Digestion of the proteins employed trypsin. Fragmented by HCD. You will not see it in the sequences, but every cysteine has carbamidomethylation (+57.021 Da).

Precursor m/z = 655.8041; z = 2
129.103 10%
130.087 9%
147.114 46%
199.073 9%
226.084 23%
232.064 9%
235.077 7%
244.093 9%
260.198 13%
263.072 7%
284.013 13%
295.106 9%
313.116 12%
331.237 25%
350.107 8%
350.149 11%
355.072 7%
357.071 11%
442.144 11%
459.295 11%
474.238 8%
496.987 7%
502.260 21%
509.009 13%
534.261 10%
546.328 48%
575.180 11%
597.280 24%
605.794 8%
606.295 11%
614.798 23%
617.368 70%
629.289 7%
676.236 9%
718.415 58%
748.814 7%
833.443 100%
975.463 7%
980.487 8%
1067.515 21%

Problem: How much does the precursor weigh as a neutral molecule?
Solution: The value is 1309.594 Da, the product of (m/z − 1.00728) and 2.

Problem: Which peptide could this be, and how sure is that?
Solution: ENSM[Oxidation]DTASQAIK (0.99)

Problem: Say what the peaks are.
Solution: {"y1": 147.11, "y2": 260.20, "y3": 331.24, "y4": 459.30, "y5": 546.33, "y6": 617.37, "y7": 718.42, "y8": 833.44, "y9": 980.49, "y10": 1067.52, "y10++": 534.26, "b2": 244.09, "y1-H2O": 129.10, "y1-NH3": 130.09, "y10-CH4SO++": 502.26, "b2-H2O": 226.08, "b3-H2O": 313.12, "b5-H2O": 575.18, "b6-H2O": 676.24, "int(SM[Oxidation])": 235.08, "int(M[Oxidation]D)": 263.07, "int(SM[Oxidation]D)": 350.11}

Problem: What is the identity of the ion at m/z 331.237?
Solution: The ion y3 accounts for m/z 331.237: the last 3 residues (AIK), charge 1+.

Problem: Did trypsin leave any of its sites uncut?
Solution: No missed sites.